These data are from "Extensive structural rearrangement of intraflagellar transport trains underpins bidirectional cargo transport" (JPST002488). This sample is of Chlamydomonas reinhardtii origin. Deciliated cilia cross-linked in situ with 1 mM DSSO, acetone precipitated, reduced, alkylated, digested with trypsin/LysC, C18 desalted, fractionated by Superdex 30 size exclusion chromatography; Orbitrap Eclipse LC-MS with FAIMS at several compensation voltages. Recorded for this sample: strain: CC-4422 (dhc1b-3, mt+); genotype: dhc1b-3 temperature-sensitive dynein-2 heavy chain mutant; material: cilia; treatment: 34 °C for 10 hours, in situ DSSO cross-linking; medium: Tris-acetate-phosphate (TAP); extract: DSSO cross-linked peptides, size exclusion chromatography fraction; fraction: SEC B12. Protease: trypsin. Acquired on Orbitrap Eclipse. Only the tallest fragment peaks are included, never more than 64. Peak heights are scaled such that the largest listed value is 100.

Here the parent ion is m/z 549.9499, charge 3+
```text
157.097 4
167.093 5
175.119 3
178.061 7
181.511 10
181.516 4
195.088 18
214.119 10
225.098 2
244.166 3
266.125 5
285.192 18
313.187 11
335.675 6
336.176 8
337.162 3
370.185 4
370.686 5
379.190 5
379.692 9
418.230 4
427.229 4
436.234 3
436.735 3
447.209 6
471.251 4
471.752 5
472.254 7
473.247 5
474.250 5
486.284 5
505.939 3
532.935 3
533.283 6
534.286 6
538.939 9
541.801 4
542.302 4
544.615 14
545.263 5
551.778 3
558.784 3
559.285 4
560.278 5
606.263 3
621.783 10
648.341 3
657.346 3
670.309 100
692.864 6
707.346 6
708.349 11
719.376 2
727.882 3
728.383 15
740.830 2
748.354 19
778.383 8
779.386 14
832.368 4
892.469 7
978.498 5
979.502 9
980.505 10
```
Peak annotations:
mz,ion
195.088,b2
778.383,y7
335.675,b7++
707.346,y6
533.283,b6
266.125,b3
560.278,y5
167.093,a2
978.498,y9
473.247,y4
379.190,b8++
370.185,b8-H2O++
471.251,b10++
337.162,b4
175.119,y1
What it could be:
1) GHAAPVHSLAFSPNSR, 99%
PTMs: none | Theoretical neutral mass: 1646.8277 Da | Error: +0.1 ppm | Intensity explained: 18% | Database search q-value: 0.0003 | Neutral mass: 1646.828 Da | Stretches of unproven order: G1-H2, P5-V6, P13-S15